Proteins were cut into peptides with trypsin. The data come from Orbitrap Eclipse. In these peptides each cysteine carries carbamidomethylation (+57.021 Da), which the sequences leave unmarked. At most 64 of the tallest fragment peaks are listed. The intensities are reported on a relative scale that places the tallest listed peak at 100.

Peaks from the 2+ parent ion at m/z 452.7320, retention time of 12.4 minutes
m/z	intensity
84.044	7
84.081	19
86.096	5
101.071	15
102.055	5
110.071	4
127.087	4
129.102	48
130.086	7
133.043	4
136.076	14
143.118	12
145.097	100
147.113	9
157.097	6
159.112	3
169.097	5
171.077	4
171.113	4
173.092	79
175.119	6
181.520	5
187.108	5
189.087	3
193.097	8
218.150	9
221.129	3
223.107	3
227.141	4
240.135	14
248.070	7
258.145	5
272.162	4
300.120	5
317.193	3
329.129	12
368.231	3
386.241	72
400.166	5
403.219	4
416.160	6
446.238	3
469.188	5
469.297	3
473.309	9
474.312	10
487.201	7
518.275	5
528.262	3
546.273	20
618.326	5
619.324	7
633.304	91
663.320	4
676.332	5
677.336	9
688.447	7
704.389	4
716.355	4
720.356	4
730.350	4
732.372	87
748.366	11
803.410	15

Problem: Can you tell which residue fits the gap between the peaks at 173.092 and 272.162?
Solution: The gap is 99.070, which matches valine (V), residue mass 99.068.

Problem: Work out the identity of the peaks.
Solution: [(145.097, "a_2"), (633.304, "y_6"), (732.372, "y_7"), (173.092, "b_2"), (386.241, "y_4"), (129.102, "y_1-18"), (546.273, "y_5"), (84.081, "Imm-K-17"), (803.410, "y_8"), (240.135, "PAA internal"), (329.129, "CPA internal"), (143.118, "AV-28 internal"), (147.113, "y_1"), (218.150, "y_2"), (248.070, "SC internal"), (130.086, "y_1-17"), (416.160, "SCPA internal"), (400.166, "CPAA internal"), (187.108, "VS internal"), (258.145, "AVS internal"), (169.097, "PA internal"), (171.113, "AV internal"), (133.043, "Imm-C(cam)"), (272.162, "b_3"), (368.231, "y_4-18"), (159.112, "VS-28 internal")]

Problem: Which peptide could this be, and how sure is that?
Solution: {"TAVSCPAAK": "99%"}

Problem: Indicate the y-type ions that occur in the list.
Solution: y1, y2, y4, y5, y6, y7 and y8.

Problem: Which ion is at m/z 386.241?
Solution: For m/z 386.241, the assignment is y_4: the last 4 residues (PAAK), charge 1+.

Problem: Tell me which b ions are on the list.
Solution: b2 and b3.